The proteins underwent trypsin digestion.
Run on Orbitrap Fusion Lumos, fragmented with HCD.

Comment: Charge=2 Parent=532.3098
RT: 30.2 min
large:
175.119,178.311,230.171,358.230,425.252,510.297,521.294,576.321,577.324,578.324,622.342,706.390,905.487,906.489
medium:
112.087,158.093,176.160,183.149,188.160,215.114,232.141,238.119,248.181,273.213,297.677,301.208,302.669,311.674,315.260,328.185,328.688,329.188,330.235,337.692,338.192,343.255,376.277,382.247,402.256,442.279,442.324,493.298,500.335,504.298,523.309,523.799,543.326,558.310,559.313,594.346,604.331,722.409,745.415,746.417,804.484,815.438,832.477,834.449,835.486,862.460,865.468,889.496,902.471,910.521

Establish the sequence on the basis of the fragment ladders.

The neutral mass calculated from the precursor m/z 532.3098 and charge 2+ is 1062.605 Da.

Take water plus a proton (19.018) as the start and read the y series from the C-terminus:
y1 175.119: +156.101 = R
y2 232.141: +57.022 = G
y4 442.279: +210.138 = possibly L/I + P (order not shown)
y5 543.326: +101.047 = T
y6 706.390: +163.064 = Y
Delta (MH+ - last y): 357.22 = Q with the terminal +229.16

b ions in order from the N-terminus, measured from a proton (1.007):
b1 358.230: +357.223 = Q with the terminal +229.16
b2 521.294: +163.064 = Y
b3 622.342: +101.048 = T
b5 832.477: +210.135 = possibly L/I + P (order not shown)
b6 889.496: +57.019 = G
Step from the last b ion to MH+ less water: 156.11 = R

These steps get as far as [TMT6plex]-QYT<210.135>GR, leaving the gaps open.

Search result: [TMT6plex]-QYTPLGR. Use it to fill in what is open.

PL accounts for the 210.135 gap (calc. 210.137).
The whole peptide comes to 1062.602 Da, against 1062.605 measured.

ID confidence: 0.95
Marked peaks:
175.119 → y1
232.141 → y2
442.279 → y4
543.326 → y5
706.390 → y6
358.230 → b1
521.294 → b2
622.342 → b3
832.477 → b5
889.496 → b6
158.093 → y1-NH3
215.114 → y2-NH3
425.252 → y4-NH3
604.331 → b3-H2O
330.235 → a1
493.298 → a2
594.346 → a3
804.484 → a5
523.309 → p-H2O++
523.799 → p-NH3++
112.087 → immonium R-NH3
230.171 → cleaved tag